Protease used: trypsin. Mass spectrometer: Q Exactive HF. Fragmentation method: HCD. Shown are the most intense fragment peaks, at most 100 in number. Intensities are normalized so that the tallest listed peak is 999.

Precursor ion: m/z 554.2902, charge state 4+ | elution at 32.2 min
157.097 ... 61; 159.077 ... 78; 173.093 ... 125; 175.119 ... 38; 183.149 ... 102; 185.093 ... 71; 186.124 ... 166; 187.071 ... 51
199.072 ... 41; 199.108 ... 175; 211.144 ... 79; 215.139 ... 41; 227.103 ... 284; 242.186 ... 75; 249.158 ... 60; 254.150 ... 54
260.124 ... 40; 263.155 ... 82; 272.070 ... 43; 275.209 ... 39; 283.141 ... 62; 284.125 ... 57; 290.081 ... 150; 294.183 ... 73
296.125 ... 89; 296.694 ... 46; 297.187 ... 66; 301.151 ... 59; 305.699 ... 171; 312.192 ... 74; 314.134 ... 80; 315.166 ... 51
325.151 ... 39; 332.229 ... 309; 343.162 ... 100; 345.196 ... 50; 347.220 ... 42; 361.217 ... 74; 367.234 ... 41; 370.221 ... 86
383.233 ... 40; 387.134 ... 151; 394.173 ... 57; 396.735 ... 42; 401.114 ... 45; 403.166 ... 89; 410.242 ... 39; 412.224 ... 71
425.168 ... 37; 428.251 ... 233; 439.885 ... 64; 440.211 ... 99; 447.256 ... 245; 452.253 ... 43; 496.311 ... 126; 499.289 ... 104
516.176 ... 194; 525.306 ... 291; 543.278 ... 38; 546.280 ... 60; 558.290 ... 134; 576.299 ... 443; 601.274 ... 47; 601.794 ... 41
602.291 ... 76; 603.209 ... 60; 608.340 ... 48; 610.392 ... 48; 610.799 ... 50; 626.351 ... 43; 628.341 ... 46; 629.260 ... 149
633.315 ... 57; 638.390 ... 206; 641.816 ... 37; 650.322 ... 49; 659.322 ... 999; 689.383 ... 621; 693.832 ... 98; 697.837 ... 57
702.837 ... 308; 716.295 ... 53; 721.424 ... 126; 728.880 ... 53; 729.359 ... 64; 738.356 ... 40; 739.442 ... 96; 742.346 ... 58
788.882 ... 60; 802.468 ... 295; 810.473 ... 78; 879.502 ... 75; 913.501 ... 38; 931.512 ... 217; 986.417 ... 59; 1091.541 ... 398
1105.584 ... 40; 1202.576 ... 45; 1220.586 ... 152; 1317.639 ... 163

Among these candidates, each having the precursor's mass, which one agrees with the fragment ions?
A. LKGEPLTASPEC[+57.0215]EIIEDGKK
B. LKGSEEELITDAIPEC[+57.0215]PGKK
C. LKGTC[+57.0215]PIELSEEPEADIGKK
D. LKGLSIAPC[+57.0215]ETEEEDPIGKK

The answer is A. Counting the matched b and y ions gives 26 for A, 3 for B, 6 for C and 4 for D.

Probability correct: 99%
Explained peaks: 275.209: y2, 332.229: y3, 447.256: y4, 576.299: y5, 689.383: y6, 345.196: y6++, 802.468: y7, 931.512: y8, 1091.541: y9, 546.280: y9++, 1220.586: y10, 610.799: y10++, 1317.639: y11, 659.322: y11++, 439.885: y11+++, 702.837: y12++, 738.356: y13++, 788.882: y14++, 242.186: b2, 428.251: b4, 525.306: b5, 263.155: b5++, 638.390: b6, 739.442: b7, 370.221: b7++, 810.473: b8, 558.290: y5-H2O, 913.501: y8-H2O, 1202.576: y10-H2O, 601.794: y10-H2O++, 650.322: y11-H2O++, 693.832: y12-H2O++, 410.242: b4-H2O, 254.150: b5-H2O++, 721.424: b7-H2O, 361.217: b7-H2O++, 396.735: b8-H2O++, 879.502: b9-H2O, 1105.584: b11-H2O, 633.315: b12-H2O++, 697.837: b13-H2O++, 610.392: a6, 157.097: int SP-CO, 159.077: int AS, 173.093: int TA, 183.149: int PL-CO, 185.093: int SP, 186.124: int KG, 187.071: int GE, 199.108: int EP-CO, 211.144: int PL, 215.139: int LT, 227.103: int EP, 260.124: int TAS, 272.070: int EC[+57.0215]-H2O, 284.125: int GEP, 290.081: int EC[+57.0215], 294.183: int PLT-H2O, 296.125: int SPE-H2O, 301.151: int DGK, 312.192: int PLT, 314.134: int SPE, 315.166: int KGE, 387.134: int PEC[+57.0215], 403.166: int C[+57.0215]EI, 516.176: int PEC[+57.0215]E, 629.260: int PEC[+57.0215]EI, 742.346: int PEC[+57.0215]EII